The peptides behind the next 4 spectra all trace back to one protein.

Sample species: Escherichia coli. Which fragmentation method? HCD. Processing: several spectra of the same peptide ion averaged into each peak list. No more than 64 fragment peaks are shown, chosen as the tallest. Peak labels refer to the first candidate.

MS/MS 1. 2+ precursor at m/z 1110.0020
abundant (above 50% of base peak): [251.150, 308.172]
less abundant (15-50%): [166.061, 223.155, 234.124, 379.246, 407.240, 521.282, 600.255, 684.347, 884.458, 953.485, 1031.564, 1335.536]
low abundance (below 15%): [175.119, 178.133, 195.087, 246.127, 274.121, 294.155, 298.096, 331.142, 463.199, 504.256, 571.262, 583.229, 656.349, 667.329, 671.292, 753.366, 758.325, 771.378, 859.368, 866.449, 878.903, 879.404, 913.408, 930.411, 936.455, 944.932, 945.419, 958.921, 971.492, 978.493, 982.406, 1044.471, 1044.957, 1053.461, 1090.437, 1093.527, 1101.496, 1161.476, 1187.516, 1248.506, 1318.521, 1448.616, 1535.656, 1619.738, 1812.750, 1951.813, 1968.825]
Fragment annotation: 195.087 -> internal HG; 223.155 -> a2; 246.127 -> internal C[Carbamidomethyl]I-CO; 251.150 -> b2; 274.121 -> internal C[Carbamidomethyl]I; 294.155 -> internal HGV; 298.096 -> internal HC[Carbamidomethyl]; 308.172 -> b3; 331.142 -> internal C[Carbamidomethyl]IG; 379.246 -> a4; 407.240 -> b4; 463.199 -> y4; 504.256 -> b5-NH3; 521.282 -> b5; 583.229 -> y5-NH3; 600.255 -> y5; 656.349 -> a6; 671.292 -> y6; 684.347 -> b6; 753.366 -> b7-H2O; 758.325 -> y7; 771.378 -> b7; 859.368 -> y8; 866.449 -> b8-H2O; 878.903 -> b17++; 879.404 -> b17++ iso1; 884.458 -> b8; 930.411 -> y9; 953.485 -> b9-H2O; 958.921 -> b18++; 971.492 -> b9; 1044.957 -> y20-NH3++; 1053.461 -> y20++; 1090.437 -> y10; 1101.496 -> precursor-NH3++; 1161.476 -> y11; 1248.506 -> y12; 1318.521 -> y13-NH3; 1335.536 -> y13; 1448.616 -> y14; 1535.656 -> y15; 1619.738 -> b16; 1812.750 -> y17; 1951.813 -> y19-NH3
Peptide: IHGVNYSISSAC[Carbamidomethyl]ATSAHC[Carbamidomethyl]IGN (99%)

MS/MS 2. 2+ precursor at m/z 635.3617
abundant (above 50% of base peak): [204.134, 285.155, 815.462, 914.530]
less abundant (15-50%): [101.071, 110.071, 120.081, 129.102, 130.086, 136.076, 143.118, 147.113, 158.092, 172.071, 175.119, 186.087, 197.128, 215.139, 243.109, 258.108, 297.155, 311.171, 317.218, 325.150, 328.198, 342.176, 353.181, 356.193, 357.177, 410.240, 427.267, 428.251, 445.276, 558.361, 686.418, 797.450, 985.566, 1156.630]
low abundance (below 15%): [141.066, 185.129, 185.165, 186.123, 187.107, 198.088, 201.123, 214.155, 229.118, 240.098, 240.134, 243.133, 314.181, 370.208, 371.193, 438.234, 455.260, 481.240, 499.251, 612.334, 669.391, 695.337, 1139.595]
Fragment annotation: 101.071 -> immonium Q; 129.102 -> y1-H2O; 130.086 -> y1-NH3; 143.118 -> a2; 147.113 -> y1; 158.092 -> internal NA-CO; 172.071 -> internal GN; 186.087 -> internal NA; 186.123 -> y2-H2O; 187.107 -> y2-NH3; 201.123 -> internal VE-CO; 204.134 -> y2; 229.118 -> internal VE; 240.098 -> internal EQ-H2O; 243.109 -> internal GNA; 258.108 -> internal EQ; 285.155 -> b3; 317.218 -> y3; 328.198 -> a4; 342.176 -> internal GNAV; 353.181 -> internal EQI-H2O; 356.193 -> b4; 357.177 -> internal VEQ; 370.208 -> internal QIQ; 371.193 -> internal EQI; 427.267 -> y4-H2O; 428.251 -> y4-NH3; 438.234 -> b5-NH3; 445.276 -> y4; 455.260 -> b5; 499.251 -> internal EQIQ; 558.361 -> y5; 669.391 -> y6-NH3; 686.418 -> y6; 695.337 -> b7-NH3; 797.450 -> y7-H2O; 815.462 -> y7; 914.530 -> y8; 985.566 -> y9; 1139.595 -> y11-NH3; 1156.630 -> y11
Peptide: IGNAVEQIQLGK (99%)

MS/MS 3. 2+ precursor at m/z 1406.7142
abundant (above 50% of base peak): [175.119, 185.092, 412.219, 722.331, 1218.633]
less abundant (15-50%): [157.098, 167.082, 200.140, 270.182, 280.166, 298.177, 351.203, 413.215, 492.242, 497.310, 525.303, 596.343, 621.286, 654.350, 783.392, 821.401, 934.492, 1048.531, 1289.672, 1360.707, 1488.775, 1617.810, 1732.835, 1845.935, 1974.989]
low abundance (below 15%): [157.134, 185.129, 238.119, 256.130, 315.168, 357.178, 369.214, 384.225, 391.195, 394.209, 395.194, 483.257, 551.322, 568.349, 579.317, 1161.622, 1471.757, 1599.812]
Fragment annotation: 157.098 -> internal PS-CO; 157.134 -> a2; 167.082 -> internal PS-H2O; 175.119 -> y1; 185.092 -> internal PS; 185.129 -> b2; 238.119 -> internal APS-H2O; 256.130 -> internal APS; 280.166 -> internal PSI-H2O; 298.177 -> internal PSI; 315.168 -> internal SIN; 351.203 -> b4-H2O; 357.178 -> internal NIE; 369.214 -> b4; 391.195 -> y3; 412.219 -> internal PSIN; 492.242 -> y4; 525.303 -> internal PSINI; 568.349 -> a6; 579.317 -> b6-NH3; 596.343 -> b6; 621.286 -> y5; 654.350 -> internal PSINIE; 722.331 -> y6; 821.401 -> y7; 934.492 -> y8; 1048.531 -> y9; 1161.622 -> y10; 1218.633 -> y11; 1289.672 -> y12; 1360.707 -> y13; 1471.757 -> y14-NH3; 1488.775 -> y14; 1599.812 -> y15-H2O; 1617.810 -> y15; 1732.835 -> y16; 1845.935 -> y17; 1974.989 -> y18
Peptide: IAPSINIEELDEQAAGLNIVTETTDR (99%)

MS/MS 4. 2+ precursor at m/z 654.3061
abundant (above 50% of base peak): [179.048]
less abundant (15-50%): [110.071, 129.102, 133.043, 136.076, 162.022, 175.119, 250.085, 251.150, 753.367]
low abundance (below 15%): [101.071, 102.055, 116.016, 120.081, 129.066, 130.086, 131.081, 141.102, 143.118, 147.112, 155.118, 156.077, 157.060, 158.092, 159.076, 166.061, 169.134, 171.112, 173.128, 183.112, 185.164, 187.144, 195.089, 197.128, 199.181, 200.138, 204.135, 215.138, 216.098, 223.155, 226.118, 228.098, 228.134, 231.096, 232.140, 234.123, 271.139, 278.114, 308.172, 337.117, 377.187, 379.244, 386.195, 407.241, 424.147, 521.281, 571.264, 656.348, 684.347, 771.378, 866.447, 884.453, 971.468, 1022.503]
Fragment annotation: 110.071 -> immonium H; 131.081 -> internal SA-CO; 133.043 -> immonium C(cam); 136.076 -> immonium Y; 159.076 -> internal SA; 179.048 -> y1; 195.089 -> internal HG; 223.155 -> a2; 250.085 -> y2; 251.150 -> b2; 271.139 -> internal GVN; 278.114 -> internal NY; 308.172 -> b3; 337.117 -> y3; 377.187 -> b7-H2O++; 379.244 -> a4; 386.195 -> b7++; 407.241 -> b4; 424.147 -> y4; 521.281 -> b5; 656.348 -> a6; 684.347 -> b6; 753.367 -> b7-H2O; 771.378 -> b7; 866.447 -> b8-H2O; 884.453 -> b8
Peptide: IHGVNYSISSAC[Carbamidomethyl] (99%)

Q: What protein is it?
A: 3-oxoacyl-[acyl-carrier-protein] synthase 1 (fabB, P0A953).

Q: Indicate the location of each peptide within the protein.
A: IHGVNYSISSAC (152-163), IHGVNYSISSACATSAHCIGN (152-172), IGNAVEQIQLGK (170-181), IAPSINIEELDEQAAGLNIVTETTDR (355-380).

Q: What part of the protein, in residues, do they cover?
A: The covered part amounts to 56 of 406 residues (14%).